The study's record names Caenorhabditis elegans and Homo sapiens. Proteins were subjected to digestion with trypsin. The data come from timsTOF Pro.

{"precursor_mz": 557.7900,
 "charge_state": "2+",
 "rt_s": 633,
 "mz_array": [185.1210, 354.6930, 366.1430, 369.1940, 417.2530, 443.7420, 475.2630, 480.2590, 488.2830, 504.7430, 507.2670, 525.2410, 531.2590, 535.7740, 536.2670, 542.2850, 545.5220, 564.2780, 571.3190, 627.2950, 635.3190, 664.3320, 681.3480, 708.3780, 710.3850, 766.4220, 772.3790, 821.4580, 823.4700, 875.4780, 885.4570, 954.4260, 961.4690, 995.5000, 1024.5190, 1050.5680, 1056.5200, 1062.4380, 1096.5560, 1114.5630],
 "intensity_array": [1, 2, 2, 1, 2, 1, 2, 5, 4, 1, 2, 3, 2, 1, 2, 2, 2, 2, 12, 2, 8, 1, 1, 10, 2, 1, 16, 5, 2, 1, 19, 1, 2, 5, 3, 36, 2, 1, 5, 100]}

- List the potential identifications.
  TQLHM[+15.9949]ALER (near certain, 99%)

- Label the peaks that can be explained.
  417.2530 y3 | 475.2630 y8-64^2 | 480.2590 b4 | 488.2830 y4 | 507.2670 y8^2 | 571.3190 y5-64 | 627.2950 b5 | 635.3190 y5 | 708.3780 y6-64 | 772.3790 y6 | 885.4570 y7 | 995.5000 y8-18

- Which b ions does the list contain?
  b4 and b5.

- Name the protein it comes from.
  Coiled-coil domain-containing protein 106 (CCDC106, Q9BWC9, Homo sapiens), residues 63 to 71.